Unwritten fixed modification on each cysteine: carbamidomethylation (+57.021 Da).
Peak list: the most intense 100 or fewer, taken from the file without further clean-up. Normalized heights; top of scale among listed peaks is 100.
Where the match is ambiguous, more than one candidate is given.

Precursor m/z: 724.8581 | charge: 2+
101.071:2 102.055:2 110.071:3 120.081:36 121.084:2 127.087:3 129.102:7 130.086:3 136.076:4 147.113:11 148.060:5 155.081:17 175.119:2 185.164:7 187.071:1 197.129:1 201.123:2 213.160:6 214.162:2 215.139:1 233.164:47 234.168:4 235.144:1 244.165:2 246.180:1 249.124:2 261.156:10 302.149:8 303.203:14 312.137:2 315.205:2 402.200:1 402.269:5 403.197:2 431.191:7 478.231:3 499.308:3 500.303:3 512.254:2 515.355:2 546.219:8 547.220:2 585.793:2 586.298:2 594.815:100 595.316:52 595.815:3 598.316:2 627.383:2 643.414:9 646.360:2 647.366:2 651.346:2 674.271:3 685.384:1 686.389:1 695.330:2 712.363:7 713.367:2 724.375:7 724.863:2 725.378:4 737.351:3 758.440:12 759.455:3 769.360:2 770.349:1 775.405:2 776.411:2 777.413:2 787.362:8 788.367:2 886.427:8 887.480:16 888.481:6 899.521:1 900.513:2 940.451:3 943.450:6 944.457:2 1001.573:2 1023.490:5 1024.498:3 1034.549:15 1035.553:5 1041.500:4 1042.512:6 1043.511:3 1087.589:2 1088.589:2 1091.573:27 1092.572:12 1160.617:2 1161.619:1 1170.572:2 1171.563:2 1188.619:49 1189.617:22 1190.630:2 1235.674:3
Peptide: KDASPVNPMTFLE [90%]
Error: -0.0 ppm; Bonds covered: 6 of 12; Precursor neutral mass: 1447.702 Da; Stretches of unproven order: K1-S4, P5-V6, P8-M9, F11-L12
Fragment ions: 102.055 immonium E, 120.081 immonium F, 121.084 immonium F iso1, 148.060 y1, 402.200 b4, 512.254 b10-H2O++, 598.316 b6, 695.330 b7-NH3, 712.363 b7, 713.367 b7 iso1, 737.351 y6, 940.451 b9, 1023.490 b10-H2O, 1024.498 b10-H2O iso1, 1041.500 b10
Likely co-fragmented peptide: FIPGFEDQLVGVK/2 at m/z 724.89, with 147.113 y1, 246.180 y2, 261.156 b2, 303.203 y3, 402.269 y4, 515.355 y5, 643.414 y6, 758.440 y7, 887.480 y8, 1034.549 y9, 1091.573 y10, 1188.619 y11

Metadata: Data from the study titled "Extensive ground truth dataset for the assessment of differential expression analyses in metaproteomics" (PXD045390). Digestion of the proteins employed trypsin. Spectra were recorded on Orbitrap Exploris 480 using HCD fragmentation.